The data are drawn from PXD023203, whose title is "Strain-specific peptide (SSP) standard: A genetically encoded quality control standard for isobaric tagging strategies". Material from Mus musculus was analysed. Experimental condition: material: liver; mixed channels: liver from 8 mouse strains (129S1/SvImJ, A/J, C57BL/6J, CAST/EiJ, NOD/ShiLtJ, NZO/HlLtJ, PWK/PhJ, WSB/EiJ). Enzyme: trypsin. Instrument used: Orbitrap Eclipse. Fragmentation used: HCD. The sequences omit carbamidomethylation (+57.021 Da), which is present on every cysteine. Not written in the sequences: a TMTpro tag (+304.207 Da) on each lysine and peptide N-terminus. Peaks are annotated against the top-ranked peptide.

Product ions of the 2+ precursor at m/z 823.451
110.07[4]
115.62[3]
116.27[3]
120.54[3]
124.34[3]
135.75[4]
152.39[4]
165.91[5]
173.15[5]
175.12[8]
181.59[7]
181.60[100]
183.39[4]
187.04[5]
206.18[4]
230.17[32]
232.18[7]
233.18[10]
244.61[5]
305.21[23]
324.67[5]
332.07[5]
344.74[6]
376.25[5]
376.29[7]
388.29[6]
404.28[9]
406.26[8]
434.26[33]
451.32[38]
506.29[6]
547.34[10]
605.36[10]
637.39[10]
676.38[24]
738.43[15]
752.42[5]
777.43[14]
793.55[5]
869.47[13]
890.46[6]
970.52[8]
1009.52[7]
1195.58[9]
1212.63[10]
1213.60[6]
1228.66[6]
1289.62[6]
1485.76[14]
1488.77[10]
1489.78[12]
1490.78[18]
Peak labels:
y(1) +K 451.32
y(3) +GE 637.39
y(4) +T 738.43
y(5) +M 869.47
y(6) +T 970.52
y(8) +LE 1212.63
b(1) +E 434.26
b(2) +L 547.34
b(3) +E 676.38
b(4) +T 777.43
b(6) +MT 1009.52
b(8) +GE 1195.58
b(5)-H2O 890.46
a(1) 406.26
cleaved tag 305.21
Proposed peptides:
1. ELETMTGEK (prob. 99%)
Molecular formula: C58[13C]14H122N12[15N]4O24S | Theoretical neutral mass: 1644.8890 Da | Matched intensity: 39% | Bonds covered: 7 of 8 | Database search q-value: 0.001 | Termini: one end was not made by the enzyme